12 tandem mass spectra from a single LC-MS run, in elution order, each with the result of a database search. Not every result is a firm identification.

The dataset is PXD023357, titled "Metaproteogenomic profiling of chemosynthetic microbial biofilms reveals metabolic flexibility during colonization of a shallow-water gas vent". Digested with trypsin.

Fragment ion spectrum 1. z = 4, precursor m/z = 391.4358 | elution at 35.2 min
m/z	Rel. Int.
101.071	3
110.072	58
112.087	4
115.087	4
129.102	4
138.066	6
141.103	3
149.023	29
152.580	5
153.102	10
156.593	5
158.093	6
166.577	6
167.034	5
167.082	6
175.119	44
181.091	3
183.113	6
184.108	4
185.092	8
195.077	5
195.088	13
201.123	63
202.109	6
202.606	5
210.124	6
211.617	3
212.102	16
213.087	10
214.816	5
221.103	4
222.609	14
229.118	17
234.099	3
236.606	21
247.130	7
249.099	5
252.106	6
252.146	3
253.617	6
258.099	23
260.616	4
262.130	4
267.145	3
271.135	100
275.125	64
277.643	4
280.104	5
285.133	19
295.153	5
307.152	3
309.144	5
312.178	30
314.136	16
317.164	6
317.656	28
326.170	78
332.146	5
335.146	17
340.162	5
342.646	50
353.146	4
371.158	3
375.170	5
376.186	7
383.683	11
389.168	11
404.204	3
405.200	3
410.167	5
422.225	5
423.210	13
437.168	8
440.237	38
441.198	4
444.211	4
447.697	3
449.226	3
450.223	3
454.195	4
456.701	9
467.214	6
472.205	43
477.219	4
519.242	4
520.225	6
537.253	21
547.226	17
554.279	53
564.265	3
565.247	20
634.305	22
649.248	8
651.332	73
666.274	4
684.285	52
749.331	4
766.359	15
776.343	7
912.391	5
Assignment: HHGGT[Dehydrated]PDIDPNQHR, probability 90%
Annotated peaks: immonium Q at 101.07; immonium H at 110.07; immonium R-NH3 at 112.09; b2(2+) at 138.07; y2(2+) at 156.59; y1-NH3 at 158.09; b3(2+) at 166.58; y1 at 175.12; int(PN-CO) at 184.11; int(PD-CO) at 185.09; b4(2+) at 195.09; int(DI-CO) at 201.12; int(PN) at 212.10; int(PD) at 213.09; int(DI) at 229.12; b5(2+) at 236.61; a2 at 247.13; b2 at 275.13; y4(2+) at 277.64; b6(2+) at 285.13; y2-NH3 at 295.15; y2 at 312.18; b3-H2O at 314.14; y5-NH3(2+) at 317.66; y5(2+) at 326.17; b3 at 332.15; int(HGGT[Dehydrated]) at 335.15; int(PNQ) at 340.16; b7(2+) at 342.65; int(GT[Dehydrated]PD) at 353.15; b4-H2O at 371.16; b11(3+) at 375.17; y6(2+) at 383.68; b4 at 389.17; y3-H2O at 422.23; y3-NH3 at 423.21; y3 at 440.24; int(PDID) at 441.20; a5 at 444.21; b9-H2O(2+) at 447.70; b5-H2O at 454.20; b9(2+) at 456.70; b5 at 472.21; int(PNQH) at 477.22; y4-NH3 at 537.25; y4 at 554.28; y5-NH3 at 634.31; y5 at 651.33; b7-H2O at 666.27; b7 at 684.29; y6-NH3 at 749.33; y6 at 766.36; b9 at 912.39

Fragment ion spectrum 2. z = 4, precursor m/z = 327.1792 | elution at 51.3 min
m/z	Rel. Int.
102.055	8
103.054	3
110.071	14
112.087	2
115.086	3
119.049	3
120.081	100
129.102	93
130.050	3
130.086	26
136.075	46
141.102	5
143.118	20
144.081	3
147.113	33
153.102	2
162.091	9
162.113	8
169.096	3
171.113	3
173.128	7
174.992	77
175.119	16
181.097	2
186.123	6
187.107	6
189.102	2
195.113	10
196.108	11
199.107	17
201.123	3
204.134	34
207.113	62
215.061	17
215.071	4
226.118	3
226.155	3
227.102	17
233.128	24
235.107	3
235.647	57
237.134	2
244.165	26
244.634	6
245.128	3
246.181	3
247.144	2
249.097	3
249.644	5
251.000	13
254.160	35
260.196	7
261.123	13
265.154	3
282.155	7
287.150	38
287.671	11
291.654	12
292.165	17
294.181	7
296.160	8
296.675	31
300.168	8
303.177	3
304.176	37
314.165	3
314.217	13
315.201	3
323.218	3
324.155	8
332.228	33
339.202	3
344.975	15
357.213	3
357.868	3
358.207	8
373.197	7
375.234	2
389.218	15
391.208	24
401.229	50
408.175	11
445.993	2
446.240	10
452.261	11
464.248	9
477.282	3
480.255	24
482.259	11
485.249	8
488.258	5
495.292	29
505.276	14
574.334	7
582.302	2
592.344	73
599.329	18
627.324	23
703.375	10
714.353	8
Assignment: no confident match

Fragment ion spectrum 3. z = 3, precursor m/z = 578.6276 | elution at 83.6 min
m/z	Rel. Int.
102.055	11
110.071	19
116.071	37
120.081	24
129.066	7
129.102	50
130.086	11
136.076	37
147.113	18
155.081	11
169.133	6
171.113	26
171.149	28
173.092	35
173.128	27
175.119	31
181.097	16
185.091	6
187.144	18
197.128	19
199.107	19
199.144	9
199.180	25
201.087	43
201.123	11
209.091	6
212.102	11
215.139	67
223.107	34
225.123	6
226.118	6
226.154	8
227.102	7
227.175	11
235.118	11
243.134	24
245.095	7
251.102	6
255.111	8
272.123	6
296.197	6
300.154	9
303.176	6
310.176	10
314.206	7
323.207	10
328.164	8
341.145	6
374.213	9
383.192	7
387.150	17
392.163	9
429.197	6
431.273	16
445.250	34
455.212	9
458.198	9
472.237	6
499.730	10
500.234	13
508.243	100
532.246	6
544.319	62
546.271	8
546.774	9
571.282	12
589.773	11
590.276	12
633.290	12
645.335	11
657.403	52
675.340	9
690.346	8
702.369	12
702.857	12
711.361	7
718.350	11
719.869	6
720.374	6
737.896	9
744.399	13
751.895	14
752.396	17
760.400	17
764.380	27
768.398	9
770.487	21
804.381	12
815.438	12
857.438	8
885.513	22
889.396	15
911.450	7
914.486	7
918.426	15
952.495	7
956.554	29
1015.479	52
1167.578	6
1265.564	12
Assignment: LLAEAGYPNGVSNENGK picked at isotope +1, probability 70% or anything else, probability 30%
Annotated peaks: immonium E at 102.06; y1-H2O at 129.10; y1-NH3 at 130.09; immonium Y at 136.08; y1 at 147.11; a2 at 199.18; b2 at 227.18; y10-NH3(2+) at 499.73; y10-NH3(2+) 13C at 500.23; y10(2+) at 508.24; y11(2+) at 589.77; y11(2+) 13C at 590.28; y8 at 804.38; y9 at 918.43; y10 at 1015.48

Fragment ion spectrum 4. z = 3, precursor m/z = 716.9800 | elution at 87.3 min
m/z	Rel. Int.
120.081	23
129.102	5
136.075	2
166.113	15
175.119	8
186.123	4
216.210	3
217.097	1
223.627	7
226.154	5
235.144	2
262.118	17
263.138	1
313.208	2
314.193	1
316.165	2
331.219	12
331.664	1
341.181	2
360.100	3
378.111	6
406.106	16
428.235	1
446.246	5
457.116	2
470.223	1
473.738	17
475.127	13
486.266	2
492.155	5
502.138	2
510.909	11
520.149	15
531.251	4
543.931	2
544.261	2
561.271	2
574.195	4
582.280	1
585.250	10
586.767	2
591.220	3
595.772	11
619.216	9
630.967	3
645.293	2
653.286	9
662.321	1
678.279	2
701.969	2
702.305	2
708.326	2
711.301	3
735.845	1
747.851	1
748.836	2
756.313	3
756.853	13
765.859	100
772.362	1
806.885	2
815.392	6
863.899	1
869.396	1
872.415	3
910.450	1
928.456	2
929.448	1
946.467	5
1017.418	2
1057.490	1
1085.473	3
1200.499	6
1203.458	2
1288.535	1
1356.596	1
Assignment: C[Pyro-carbamidomethyl]DFNVPKDEDGNITDDRR, probability 70% or anything else, probability 30%
Annotated peaks: immonium F at 120.08; y2(2+) at 166.11; y1 at 175.12; y3(2+) at 223.63; int(PK) at 226.15; int(FN) at 262.12; y2-H2O at 313.21; y2-NH3 at 314.19; y2 at 331.22; y5(2+) at 331.66; int(PKD) at 341.18; int(DED) at 360.10; a3 at 378.11; b3 at 406.11; y3-H2O at 428.24; y3 at 446.25; int(PKDE) at 470.22; y8(2+) at 473.74; a4 at 492.16; b4-H2O at 502.14; b4 at 520.15; y9(2+) at 531.25; y4 at 561.27; int(PKDED) at 585.25; y10-H2O(2+) at 586.77; a5 at 591.22; y10(2+) at 595.77; b5 at 619.22; y16(3+) at 630.97; y5-NH3 at 645.29; y11(2+) at 653.29; y5 at 662.32; y12-H2O(2+) at 708.33; precursor-NH3(3+) at 711.30; y13-H2O(2+) at 756.85; y13(2+) at 765.86; y14-NH3(2+) at 806.89; y14(2+) at 815.39; y15-NH3(2+) at 863.90; y15(2+) at 872.42; y8-H2O at 928.46; y8-NH3 at 929.45; y8 at 946.47; b10 at 1203.46; y11-NH3 at 1288.54

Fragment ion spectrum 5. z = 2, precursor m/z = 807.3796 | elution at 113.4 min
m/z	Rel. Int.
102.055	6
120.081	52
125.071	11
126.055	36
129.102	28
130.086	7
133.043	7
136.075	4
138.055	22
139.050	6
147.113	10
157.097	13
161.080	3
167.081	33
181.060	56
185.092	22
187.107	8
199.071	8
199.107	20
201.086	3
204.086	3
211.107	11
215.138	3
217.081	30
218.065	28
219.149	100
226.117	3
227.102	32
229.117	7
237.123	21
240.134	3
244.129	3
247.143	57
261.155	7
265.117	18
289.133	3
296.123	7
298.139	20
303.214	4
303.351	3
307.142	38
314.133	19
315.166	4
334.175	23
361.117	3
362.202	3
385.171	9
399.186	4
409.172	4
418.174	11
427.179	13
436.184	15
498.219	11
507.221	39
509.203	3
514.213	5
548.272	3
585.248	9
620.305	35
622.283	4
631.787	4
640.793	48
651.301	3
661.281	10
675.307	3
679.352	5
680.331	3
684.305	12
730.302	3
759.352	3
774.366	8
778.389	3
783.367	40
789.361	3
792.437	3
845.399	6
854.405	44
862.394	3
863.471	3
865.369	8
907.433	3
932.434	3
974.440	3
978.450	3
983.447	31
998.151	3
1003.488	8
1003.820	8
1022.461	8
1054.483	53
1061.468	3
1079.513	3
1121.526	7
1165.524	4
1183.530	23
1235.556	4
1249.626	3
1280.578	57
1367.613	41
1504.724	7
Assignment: TYIEQIENIC[Carbamidomethyl]SDK picked at isotope +1, probability 55% or anything else, probability 45%
Annotated peaks: immonium E at 102.06; y1-H2O at 129.10; y1-NH3 at 130.09; immonium C(cam) at 133.04; immonium Y at 136.08; y1 at 147.11; a2 at 237.12; y2-H2O at 244.13; b2 at 265.12; y4 at 509.20; y5 at 622.28; y7 at 865.37; b8-NH3 at 974.44; y8 at 978.45; y10 at 1235.56

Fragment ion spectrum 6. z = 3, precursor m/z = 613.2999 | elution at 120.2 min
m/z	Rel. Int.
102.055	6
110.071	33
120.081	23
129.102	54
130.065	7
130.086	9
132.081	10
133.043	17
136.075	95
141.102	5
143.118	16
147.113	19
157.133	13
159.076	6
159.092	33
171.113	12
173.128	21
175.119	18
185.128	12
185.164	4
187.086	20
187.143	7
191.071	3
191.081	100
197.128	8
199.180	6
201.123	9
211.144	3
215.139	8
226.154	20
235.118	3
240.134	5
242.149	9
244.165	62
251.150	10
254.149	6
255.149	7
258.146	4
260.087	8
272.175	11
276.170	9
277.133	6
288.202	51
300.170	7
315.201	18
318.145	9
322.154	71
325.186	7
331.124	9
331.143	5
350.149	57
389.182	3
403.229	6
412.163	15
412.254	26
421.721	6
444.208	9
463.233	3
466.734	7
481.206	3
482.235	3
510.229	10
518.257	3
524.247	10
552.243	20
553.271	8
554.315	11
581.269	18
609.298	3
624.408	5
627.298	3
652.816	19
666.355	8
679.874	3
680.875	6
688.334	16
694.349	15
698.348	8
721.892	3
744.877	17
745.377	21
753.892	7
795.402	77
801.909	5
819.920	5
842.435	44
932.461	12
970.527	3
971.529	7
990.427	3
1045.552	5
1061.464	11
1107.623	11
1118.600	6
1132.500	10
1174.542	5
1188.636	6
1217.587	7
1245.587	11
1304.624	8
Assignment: VAC[Carbamidomethyl]M[Oxidation]GLAFKPDIDDLR picked at isotope +1, probability 55% or anything else, probability 45%
Annotated peaks: immonium F at 120.08; immonium C(cam) at 133.04; a2 at 143.12; b2 at 171.11; y1 at 175.12; y2 at 288.20; b3 at 331.14; y3 at 403.23; y4 at 518.26; y13-H2O(2+) at 744.88; y13-NH3(2+) at 745.38; y13(2+) at 753.89

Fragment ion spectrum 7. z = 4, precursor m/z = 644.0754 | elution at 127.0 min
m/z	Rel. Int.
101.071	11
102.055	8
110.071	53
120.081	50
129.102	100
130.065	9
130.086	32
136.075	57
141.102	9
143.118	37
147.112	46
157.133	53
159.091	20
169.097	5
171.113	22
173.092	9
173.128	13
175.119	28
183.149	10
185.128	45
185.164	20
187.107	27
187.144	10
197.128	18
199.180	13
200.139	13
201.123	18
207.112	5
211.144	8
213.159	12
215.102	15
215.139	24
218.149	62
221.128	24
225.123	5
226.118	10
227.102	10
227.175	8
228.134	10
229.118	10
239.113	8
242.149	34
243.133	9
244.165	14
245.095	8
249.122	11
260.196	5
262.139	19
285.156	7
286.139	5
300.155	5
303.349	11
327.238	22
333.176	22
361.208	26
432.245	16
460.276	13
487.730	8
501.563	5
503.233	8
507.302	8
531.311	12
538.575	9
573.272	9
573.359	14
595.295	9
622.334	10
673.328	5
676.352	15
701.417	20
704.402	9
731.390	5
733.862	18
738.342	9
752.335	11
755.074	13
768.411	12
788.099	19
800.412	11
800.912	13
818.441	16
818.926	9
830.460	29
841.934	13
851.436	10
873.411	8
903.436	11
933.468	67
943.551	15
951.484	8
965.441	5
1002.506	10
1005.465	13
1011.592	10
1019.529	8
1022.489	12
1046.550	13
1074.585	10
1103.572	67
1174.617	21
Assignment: KDYDITHTPM[Oxidation]FHQVE[Methyl]GLVVDAK, probability 30% or anything else, probability 70%
Annotated peaks: immonium Q at 101.07; immonium H at 110.07; immonium F at 120.08; y1-H2O at 129.10; y1-NH3 at 130.09; immonium Y at 136.08; y1 at 147.11; y2-H2O at 200.14; y2-NH3 at 201.12; y2 at 218.15; b2-H2O at 226.12; b2-NH3 at 227.10; int(VDA) at 286.14; int(VE[Methyl]G) at 300.16; y3 at 333.18; y4 at 432.25; b8(2+) at 487.73; b12(3+) at 501.56; y5 at 531.31; y7 at 701.42; y14-CH4SO(2+) at 768.41; y14(2+) at 800.41; y14(2+) 13C at 800.91; y15-H2O(2+) at 841.93; b7 at 873.41; y9 at 943.55; b16(2+) at 965.44

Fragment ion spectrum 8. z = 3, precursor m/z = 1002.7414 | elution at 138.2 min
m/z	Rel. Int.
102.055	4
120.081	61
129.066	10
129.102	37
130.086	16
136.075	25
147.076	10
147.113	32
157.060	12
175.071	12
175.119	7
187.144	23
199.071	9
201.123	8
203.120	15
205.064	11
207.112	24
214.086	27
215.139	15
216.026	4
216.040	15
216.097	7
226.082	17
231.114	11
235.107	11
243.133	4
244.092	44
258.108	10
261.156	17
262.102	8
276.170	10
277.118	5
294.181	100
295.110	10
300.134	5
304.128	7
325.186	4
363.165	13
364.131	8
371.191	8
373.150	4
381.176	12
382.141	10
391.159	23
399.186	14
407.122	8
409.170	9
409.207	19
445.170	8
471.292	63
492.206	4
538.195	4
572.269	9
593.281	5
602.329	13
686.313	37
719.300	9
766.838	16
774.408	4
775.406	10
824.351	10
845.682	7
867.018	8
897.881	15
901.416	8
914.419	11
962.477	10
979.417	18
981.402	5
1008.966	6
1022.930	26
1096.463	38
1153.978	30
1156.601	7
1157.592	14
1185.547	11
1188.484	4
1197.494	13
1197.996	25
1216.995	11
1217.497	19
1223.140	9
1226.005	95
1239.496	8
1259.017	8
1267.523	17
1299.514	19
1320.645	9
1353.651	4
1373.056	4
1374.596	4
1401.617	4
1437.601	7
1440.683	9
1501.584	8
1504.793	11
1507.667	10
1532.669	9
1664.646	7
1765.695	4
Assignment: SSSFMGSDFSYFDMTDRDLENYDFK picked at isotope +2, probability 65% or SSSFMGSDFSYFDMTDRDLEN[Deamidated]YDFK picked at isotope +1, probability 20%
The extra dalton could be deamidation or an isotope peak.
Annotated peaks, taking the likeliest candidate: immonium E at 102.06; immonium F at 120.08; y1-H2O at 129.10; y1-NH3 at 130.09; immonium Y at 136.08; a2 at 147.08; y1 at 147.11; b2-H2O at 157.06; b2 at 175.07; b3-H2O at 244.09; b3 at 262.10; y2-H2O at 276.17; y2 at 294.18; a4 at 381.18; b4-H2O at 391.16; b4 at 409.17; y3 at 409.21; y4 at 572.27; y5 at 686.31; b21(2+) at 1217.00; b21(2+) 13C at 1217.50

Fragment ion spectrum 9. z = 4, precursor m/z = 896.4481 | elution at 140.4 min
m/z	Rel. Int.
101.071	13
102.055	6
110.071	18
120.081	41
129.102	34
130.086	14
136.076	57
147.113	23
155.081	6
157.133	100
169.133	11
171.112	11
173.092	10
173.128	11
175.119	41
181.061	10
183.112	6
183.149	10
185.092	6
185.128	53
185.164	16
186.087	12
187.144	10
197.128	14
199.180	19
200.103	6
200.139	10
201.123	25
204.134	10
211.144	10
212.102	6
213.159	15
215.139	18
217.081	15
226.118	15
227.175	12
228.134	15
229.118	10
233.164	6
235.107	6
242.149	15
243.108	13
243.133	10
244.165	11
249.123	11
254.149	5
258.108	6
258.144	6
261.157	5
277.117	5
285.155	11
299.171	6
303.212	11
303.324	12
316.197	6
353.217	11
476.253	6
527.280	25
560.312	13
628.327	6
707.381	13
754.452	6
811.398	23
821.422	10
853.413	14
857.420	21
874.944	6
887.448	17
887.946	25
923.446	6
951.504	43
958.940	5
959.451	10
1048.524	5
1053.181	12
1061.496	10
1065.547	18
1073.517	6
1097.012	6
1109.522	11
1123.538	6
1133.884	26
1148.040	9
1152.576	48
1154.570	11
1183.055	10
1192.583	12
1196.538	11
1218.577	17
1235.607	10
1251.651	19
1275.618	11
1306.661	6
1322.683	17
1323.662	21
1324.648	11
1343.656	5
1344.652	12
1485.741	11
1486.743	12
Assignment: ALGGQGAVTAAHIAATAADTEGYYAVSNPFFGAEKR, probability 99%
Annotated peaks: immonium Q at 101.07; immonium E at 102.06; immonium H at 110.07; immonium F at 120.08; immonium Y at 136.08; int(TA-H2O) at 155.08; a2 at 157.13; int(LG) at 171.11; int(TA) at 173.09; int(VT-CO) at 173.13; y1 at 175.12; int(VT-H2O) at 183.11; b2 at 185.13; int(GQ) at 186.09; int(VT) at 201.12; int(NP) at 212.10; int(DT) at 217.08; int(LGG) at 228.13; int(YA) at 235.11; b3 at 242.15; int(GGQ) at 243.11; int(AAD) at 258.11; int(EK) at 258.14; b4 at 299.17; y2 at 303.21; y8(2+) at 476.25; y5 at 560.31; y6 at 707.38; y15(2+) at 853.41; b20(2+) at 874.94; y8 at 951.50; y9-NH3 at 1048.52; y19(2+) at 1061.50; y9 at 1065.55; y20(2+) at 1097.01; y10 at 1152.58; y22(2+) at 1183.06; y23(2+) at 1218.58; y11 at 1251.65; y12 at 1322.68; y25(2+) at 1343.66; y13 at 1485.74; y13 13C at 1486.74

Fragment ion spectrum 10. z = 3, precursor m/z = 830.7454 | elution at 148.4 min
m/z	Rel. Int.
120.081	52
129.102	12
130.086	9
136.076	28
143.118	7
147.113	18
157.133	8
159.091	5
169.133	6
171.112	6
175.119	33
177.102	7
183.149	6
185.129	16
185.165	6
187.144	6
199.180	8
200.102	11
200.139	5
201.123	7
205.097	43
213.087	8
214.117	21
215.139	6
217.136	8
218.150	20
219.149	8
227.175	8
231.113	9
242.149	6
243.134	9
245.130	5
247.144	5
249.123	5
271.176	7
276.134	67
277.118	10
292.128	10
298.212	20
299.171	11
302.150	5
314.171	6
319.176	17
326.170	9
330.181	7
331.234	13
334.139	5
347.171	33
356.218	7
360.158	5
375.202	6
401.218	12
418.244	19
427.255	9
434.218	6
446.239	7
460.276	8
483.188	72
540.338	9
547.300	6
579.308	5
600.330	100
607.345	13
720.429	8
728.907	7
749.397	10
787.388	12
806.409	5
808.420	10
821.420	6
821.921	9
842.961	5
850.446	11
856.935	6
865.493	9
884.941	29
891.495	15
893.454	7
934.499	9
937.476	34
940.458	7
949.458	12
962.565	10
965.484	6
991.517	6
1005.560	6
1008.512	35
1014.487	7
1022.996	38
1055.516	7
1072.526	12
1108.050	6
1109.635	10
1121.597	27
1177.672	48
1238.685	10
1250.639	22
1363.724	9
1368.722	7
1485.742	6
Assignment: FGAAVFEGTNEEEFNKLFT[Formyl]LAK, probability 90%
Annotated peaks: immonium F at 120.08; y1-H2O at 129.10; y1-NH3 at 130.09; y1 at 147.11; a2 at 177.10; int(GAA) at 200.10; y2-H2O at 200.14; y2-NH3 at 201.12; b2 at 205.10; y2 at 218.15; int(AAV) at 242.15; b3 at 276.13; int(GAAV) at 299.17; int(T[Formyl]LA) at 314.17; a4 at 319.18; y3 at 331.23; int(FEG) at 334.14; b4 at 347.17; a5 at 418.24; b5 at 446.24; y4 at 460.28; y5 at 607.35; y6 at 720.43; y15(2+) at 884.94; y16-H2O(2+) at 940.46; y16(2+) at 949.46; y8 at 962.57; y17-NH3(2+) at 1014.49; y17(2+) at 1023.00; y18(2+) at 1072.53; y19(2+) at 1108.05; y9 at 1109.64; y10 at 1238.69

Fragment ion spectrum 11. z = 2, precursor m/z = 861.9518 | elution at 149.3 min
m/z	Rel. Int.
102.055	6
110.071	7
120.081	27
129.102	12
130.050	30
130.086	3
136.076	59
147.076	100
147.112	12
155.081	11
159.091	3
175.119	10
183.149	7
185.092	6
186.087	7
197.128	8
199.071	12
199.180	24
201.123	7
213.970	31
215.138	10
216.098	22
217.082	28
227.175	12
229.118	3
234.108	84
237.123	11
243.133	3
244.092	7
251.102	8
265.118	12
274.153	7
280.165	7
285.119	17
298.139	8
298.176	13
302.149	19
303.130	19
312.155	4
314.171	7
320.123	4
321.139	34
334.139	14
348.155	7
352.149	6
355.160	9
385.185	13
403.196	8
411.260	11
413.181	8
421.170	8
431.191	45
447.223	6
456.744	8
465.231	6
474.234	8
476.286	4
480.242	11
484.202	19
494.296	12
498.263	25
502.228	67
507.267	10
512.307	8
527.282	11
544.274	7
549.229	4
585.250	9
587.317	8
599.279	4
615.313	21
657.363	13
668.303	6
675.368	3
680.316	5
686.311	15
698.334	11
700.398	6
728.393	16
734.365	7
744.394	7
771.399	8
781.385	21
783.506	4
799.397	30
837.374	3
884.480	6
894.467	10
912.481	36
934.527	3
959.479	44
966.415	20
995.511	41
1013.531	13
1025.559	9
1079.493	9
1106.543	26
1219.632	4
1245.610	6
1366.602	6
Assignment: LIPGFEAPSILTYSSQ, probability 99%
Annotated peaks: immonium E at 102.06; immonium F at 120.08; y1-NH3 at 130.05; immonium Y at 136.08; y1 at 147.08; int(PG) at 155.08; int(PS) at 185.09; int(LT-H2O) at 197.13; a2 at 199.18; int(SI) at 201.12; int(LT) at 215.14; y2-H2O at 216.10; y2-NH3 at 217.08; b2 at 227.18; y2 at 234.11; int(TY-CO) at 237.12; int(YS) at 251.10; int(TY) at 265.12; int(PSI-H2O) at 280.17; int(EAP) at 298.14; int(PSI) at 298.18; int(PGF) at 302.15; y3-H2O at 303.13; y3 at 321.14; int(GFE) at 334.14; int(FEA) at 348.16; int(TYS) at 352.15; int(PSIL) at 411.26; int(PGFE) at 431.19; int(LTYS) at 465.23; y4 at 484.20; int(PGFEA) at 502.23; int(PSILT) at 512.31; y5 at 585.25; int(PGFEAP) at 599.28; b6 at 657.36; int(PSILTY) at 675.37; y6 at 698.33; a7 at 700.40; b7 at 728.39; a9 at 884.48; b9-H2O at 894.47; b9 at 912.48; y9 at 995.51; b10 at 1025.56

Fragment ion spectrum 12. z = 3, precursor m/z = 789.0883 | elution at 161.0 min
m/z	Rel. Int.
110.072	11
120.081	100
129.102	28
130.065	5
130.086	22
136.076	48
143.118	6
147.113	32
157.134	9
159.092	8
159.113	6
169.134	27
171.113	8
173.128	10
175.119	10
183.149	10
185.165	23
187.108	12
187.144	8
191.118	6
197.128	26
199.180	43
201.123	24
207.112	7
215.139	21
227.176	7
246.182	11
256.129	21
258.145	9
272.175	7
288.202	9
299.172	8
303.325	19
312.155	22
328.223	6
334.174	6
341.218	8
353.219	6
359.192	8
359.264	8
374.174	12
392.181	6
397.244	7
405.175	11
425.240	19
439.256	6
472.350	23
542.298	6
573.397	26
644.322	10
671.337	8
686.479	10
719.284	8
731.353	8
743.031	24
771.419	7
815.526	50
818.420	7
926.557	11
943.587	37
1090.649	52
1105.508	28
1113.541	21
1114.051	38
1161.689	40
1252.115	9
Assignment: no confident match